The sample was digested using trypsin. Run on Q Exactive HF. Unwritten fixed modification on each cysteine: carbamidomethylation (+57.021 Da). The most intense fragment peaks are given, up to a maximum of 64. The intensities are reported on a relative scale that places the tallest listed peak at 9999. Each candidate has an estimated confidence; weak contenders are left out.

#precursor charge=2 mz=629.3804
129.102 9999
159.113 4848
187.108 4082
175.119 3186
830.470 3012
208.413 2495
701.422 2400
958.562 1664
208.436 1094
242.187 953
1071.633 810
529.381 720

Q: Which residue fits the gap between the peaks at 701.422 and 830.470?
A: The residue mass of glutamate (E) is 129.043, which matches the gap of 129.048.

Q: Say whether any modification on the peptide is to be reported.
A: No, nothing to report.

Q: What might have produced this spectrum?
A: SVLKEGDILKR
How sure: very strong
Close rivals: nothing close

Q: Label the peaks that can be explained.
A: 159.113 [a2]; 175.119 [y1]; 187.108 [b2]; 242.187 [internal LK]; 529.381 [y4]; 701.422 [y6]; 830.470 [y7]; 958.562 [y8]; 1071.633 [y9]

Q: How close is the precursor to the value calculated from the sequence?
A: Compared with the calculated m/z (629.3799), the error amounts to +0.8 ppm.

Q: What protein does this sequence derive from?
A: Scol-GGT (A0A646QER6, Hemiscolopendra marginata), residues 203 to 213 (other genes whose proteins hold it: 1).